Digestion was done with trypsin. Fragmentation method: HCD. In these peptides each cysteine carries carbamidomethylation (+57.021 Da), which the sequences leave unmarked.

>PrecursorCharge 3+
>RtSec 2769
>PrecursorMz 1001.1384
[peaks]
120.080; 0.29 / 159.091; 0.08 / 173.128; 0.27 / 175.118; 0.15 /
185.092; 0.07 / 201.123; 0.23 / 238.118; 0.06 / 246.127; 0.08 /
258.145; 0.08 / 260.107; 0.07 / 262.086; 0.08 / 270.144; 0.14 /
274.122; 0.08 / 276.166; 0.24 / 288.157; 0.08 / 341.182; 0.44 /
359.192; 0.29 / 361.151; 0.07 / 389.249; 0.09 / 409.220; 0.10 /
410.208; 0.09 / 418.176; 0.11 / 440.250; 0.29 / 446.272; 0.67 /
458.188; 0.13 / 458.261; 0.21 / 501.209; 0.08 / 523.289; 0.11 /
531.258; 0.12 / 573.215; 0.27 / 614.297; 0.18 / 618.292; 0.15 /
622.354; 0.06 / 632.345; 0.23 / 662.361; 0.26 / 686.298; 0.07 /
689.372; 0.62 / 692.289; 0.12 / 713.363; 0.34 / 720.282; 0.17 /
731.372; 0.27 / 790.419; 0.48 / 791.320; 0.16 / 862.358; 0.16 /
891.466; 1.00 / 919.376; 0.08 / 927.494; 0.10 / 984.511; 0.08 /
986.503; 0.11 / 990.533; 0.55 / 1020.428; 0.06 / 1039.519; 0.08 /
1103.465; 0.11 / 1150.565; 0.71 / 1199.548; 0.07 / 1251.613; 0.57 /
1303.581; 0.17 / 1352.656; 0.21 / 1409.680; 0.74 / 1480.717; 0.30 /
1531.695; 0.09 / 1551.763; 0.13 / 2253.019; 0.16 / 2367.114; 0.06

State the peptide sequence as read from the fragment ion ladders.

For the precursor at m/z 1001.1384 in charge state 3+, the neutral mass is 3000.393 Da.

y ladder as read from the C-terminus, with water plus a proton (19.018) as the base:
y1 175.118: +156.100 = R
y2 276.166: +101.048 = T
y3 389.249: +113.083 = L/I
y4 446.272: +57.023 = G
y5 632.345: +186.073 = W
y6 689.372: +57.027 = G
y7 790.419: +101.047 = T
y8 891.466: +101.047 = T
y9 990.533: +99.067 = V
y10 1150.565: +160.032 = C(+57.02)
y11 1251.613: +101.048 = T
y12 1352.656: +101.043 = T
y13 1409.680: +57.024 = G
y14 1480.717: +71.037 = A
y15 1551.763: +71.046 = A
MH+ exceeds the last y ion by 1449.64, corresponding to a gap (residues unknown)

From the N-terminus, the b series, with one proton (1.007) as its origin:
b2 201.123: +200.116 = tentatively L/I + S, or T + V, order unknown
b3 288.157: +87.034 = S
b4 359.192: +71.035 = A
b5 458.261: +99.069 = V
b6 618.292: +160.031 = C(+57.02)
b7 731.372: +113.080 = L/I
b? 986.503: +255.131 = a gap (residues unknown)
b? 1303.581: +317.078 = a gap (residues unknown)

Between the cleavages of b 1303.581 and y 1551.763, by the precursor mass: 147.06 = F

The steps fix (200.116 Da)SAVCL(255.131 Da)(317.078 Da)FAAGTTCVTTGWGLTR, where a mass stands for residues that they leave open. L stands for leucine or isoleucine, which have the same mass.

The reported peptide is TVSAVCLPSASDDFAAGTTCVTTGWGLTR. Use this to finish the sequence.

200.116 = TV (calculated 200.116)
255.131 = PSA (calculated 255.122)
317.078 = SDD (calculated 317.086)
Total: 3000.396 Da calculated, 3000.393 Da from the precursor.

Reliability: 99%
Annotated peaks: 175.12 y1; 276.17 y2; 389.25 y3; 446.27 y4; 632.35 y5; 689.37 y6; 790.42 y7; 891.47 y8; 990.53 y9; 1150.57 y10; 1251.61 y11; 1352.66 y12; 1409.68 y13; 1480.72 y14; 1551.76 y15; 201.12 b2; 288.16 b3; 359.19 b4; 458.26 b5; 618.29 b6; 731.37 b7; 986.50 b10; 1303.58 b13; 2253.02 y22-H2O; 270.14 b3-H2O; 341.18 b4-H2O; 440.25 b5-H2O; 713.36 b7-H2O; 173.13 a2; 185.09 int. PS; 246.13 int. CL-CO; 258.15 int. VSA; 260.11 int. VC; 262.09 int. TC; 274.12 int. CL; 361.15 int. TCV; 418.18 int. SAVC; 458.19 int. PSASD; 573.22 int. PSASDD; 120.08 imm F; 159.09 imm W